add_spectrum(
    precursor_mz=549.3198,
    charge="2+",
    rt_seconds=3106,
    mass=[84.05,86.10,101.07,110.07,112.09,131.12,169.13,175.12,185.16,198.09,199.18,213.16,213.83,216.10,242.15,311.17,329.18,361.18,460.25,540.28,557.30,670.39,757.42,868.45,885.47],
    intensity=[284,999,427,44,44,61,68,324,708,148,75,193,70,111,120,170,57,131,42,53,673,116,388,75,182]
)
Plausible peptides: {"VLQSLPVGER": "firm"}
Modified residues: none | Calculated mass: 1096.6241 Da | Error: +0.9 ppm | Matched intensity: 94% | Precursor neutral mass: 1096.625 Da | Order not shown by the fragments: V1-L2, G8-E9
Fragment matches: E-H2O immonium at 84.05, L/I immonium at 86.10, Q immonium at 101.07, R-NH3 immonium at 112.09, y1 at 175.12, a2 at 185.16, int. QS-H2O at 198.09, b2 at 213.16, int. QS at 216.10, int. LQ at 242.15, int. LQS-H2O at 311.17, int. LQS at 329.18, y3 at 361.18, y4 at 460.25, y5-NH3 at 540.28, y5 at 557.30, y6 at 670.39, y7 at 757.42, y8-NH3 at 868.45, y8 at 885.47

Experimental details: Material from Microbacterium sp. LEw-1055 was analysed. Sample conditions: strain: Viu22. Proteins were digested with trypsin. The mass spectrometer was Q Exactive HF.